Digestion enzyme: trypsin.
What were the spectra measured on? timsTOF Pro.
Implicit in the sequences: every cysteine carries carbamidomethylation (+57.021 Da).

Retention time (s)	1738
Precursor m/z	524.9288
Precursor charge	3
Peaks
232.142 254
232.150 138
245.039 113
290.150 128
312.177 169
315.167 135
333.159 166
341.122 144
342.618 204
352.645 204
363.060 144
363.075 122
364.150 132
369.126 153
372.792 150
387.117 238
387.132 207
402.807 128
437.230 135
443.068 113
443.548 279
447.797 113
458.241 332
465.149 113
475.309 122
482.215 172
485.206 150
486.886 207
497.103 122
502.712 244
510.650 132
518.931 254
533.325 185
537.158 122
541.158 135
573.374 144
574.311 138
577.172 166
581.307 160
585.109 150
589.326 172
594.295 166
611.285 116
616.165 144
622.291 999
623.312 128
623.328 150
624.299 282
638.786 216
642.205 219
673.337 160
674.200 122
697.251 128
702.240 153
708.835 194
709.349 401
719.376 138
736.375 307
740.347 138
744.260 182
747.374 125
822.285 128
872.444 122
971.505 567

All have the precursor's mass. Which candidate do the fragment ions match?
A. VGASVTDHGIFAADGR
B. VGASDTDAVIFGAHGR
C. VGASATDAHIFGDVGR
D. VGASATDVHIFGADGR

Answer: D, VGASATDVHIFGADGR. Looking at matched b and y ions, we get 4 for A, 4 for B, 6 for C and 8 for D.

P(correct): 99%
Peak assignments:
y2 +GR	232.142
y6	622.291
y8 +HI	872.444
y9 +V	971.505
y11++ +TD	594.295
y13++ +SA	673.337
y14++ +A	708.835
b4	315.167
precursor-H2O+++	518.931